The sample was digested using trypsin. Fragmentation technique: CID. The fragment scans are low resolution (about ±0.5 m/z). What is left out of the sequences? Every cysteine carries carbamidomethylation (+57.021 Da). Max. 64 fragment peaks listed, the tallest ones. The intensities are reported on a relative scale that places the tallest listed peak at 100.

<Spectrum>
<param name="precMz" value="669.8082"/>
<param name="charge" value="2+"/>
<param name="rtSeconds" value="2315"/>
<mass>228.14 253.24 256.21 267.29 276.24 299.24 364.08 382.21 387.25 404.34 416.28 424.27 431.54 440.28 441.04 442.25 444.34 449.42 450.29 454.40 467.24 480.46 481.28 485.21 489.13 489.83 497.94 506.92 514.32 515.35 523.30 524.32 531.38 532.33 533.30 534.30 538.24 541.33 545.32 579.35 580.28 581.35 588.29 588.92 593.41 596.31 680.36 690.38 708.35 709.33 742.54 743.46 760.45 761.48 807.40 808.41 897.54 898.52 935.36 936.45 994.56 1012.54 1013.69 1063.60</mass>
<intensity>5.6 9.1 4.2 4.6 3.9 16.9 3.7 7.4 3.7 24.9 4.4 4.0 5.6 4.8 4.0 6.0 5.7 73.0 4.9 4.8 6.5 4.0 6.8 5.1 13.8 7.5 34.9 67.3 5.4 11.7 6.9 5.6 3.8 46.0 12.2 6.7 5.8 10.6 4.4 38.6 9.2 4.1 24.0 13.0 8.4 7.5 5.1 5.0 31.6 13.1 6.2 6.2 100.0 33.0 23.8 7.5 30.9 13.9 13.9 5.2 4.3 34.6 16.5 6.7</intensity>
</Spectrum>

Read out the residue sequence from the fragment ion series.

Charge 2+ and m/z 669.8082 put the neutral mass of the precursor at 1337.602 Da.

y ladder (C-terminus first), start = water + proton (19.018):
y2 276.24: +257.22 = possibly A + W, or C(+57.02) + P, or E + K/Q, or R + T (order not shown)
y(n) 404.34: +128.10 = possibly K/Q, or A + G (order not shown)
y(n) 532.33: +127.99 = K/Q
y(n) 760.45: +228.12 = possibly D + L/I, or E + V, or M + P, or N + N (order not shown)
y(n) 897.54: +137.09 = H
y(n) 1012.54: +115.00 = D
Interval from the last y ion to the full peptide (MH+): 326.07 = possibly Y + Y

From the N-terminus, the b series, with one proton (1.007) as its origin:
b(n) 442.25: +441.24 = a stretch that the mass alone does not identify
b(n) 579.35: +137.10 = H
b(n) 708.35: +129.00 = E
b(n) 807.40: +99.05 = V
b(n) 935.36: +127.96 = K/Q
b(n) 1063.60: +128.24 = possibly K/Q, or A + G (order not shown)
Interval from the last b ion to the full peptide (MH+ less H2O): 257.00 = possibly A + W, or C(+57.02) + P, or E + K/Q, or R + T (order not shown)

Putting the steps together: (326.07 Da)DHEV(K/Q)(128.24 Da)(257.22 Da). This is not a full sequence.

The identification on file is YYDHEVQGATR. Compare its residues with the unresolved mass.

326.07 Da is YY, whose residues add up to 326.127.
128.24 Da is GA, whose residues add up to 128.059.
257.22 Da is TR, whose residues add up to 257.149.
Total: 1337.600 Da calculated, 1337.602 Da from the precursor.

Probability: 0.99
Ion assignments:
y2	276.24
a2	299.24
y4-NH3	387.25
y4	404.34
b3-H2O	424.27
b3	442.25
y8++	449.42
y9-H2O++	497.94
y9++	506.92
y5-H2O	514.32
y5-NH3	515.35
y5	532.33
y5 13C	533.30
b4	579.35
b4 13C	580.28
y10++	588.29
a5	680.36
b5-H2O	690.38
b5	708.35
b5 13C	709.33
y7-H2O	742.54
y7-NH3	743.46
y7	760.45
y7 13C	761.48
b6	807.40
b6 13C	808.41
y8	897.54
y8 13C	898.52
b7	935.36
b7 13C	936.45
y9-H2O	994.56
y9	1012.54
y9 13C	1013.69
b9	1063.60